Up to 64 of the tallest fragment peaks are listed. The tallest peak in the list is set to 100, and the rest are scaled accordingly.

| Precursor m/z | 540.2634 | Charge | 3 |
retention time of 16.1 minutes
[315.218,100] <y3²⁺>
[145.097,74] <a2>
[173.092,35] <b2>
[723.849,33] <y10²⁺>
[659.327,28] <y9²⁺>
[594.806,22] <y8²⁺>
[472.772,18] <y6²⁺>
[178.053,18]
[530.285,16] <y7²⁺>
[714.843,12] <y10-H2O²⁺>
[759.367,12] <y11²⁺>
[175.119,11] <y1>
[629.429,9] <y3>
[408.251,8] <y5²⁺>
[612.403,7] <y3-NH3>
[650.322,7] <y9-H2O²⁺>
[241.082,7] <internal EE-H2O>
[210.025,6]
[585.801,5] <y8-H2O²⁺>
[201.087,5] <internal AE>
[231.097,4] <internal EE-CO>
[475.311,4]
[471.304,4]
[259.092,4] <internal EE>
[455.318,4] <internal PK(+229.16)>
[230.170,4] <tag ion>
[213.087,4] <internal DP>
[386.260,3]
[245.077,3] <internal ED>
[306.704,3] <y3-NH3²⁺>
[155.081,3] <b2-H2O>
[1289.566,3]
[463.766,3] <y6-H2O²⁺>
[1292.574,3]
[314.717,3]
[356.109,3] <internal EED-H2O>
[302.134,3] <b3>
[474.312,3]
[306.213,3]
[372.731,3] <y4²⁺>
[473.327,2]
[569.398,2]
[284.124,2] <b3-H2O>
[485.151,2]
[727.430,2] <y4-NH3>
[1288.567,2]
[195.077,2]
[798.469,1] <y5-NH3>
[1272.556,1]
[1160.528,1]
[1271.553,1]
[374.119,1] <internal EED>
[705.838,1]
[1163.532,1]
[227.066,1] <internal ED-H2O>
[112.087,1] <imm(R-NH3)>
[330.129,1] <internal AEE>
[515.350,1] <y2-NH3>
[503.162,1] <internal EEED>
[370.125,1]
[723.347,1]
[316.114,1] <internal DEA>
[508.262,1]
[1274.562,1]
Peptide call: TAEEEDEADPK(+229.16)R
Confidence in the match: 0.99
Precursor mass error: -0.1 ppm
Bonds covered: 10 of 11
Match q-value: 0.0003
Protein match: Parathymosin (Ptms, Q9D0J8)
Protein positions: 81-92
Observed mass: 1617.768 Da
Order not fixed by the main ion series: P10-K11

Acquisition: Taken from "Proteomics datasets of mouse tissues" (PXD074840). In terms of species, the sample is from Mus musculus. Recorded for this sample: strain: C57BL/6N; sex: male and female mixed in TMT set. Enzymatic digestion was performed using trypsin. The fragmentation method was HCD, and the measurements were made on Orbitrap Exploris 240.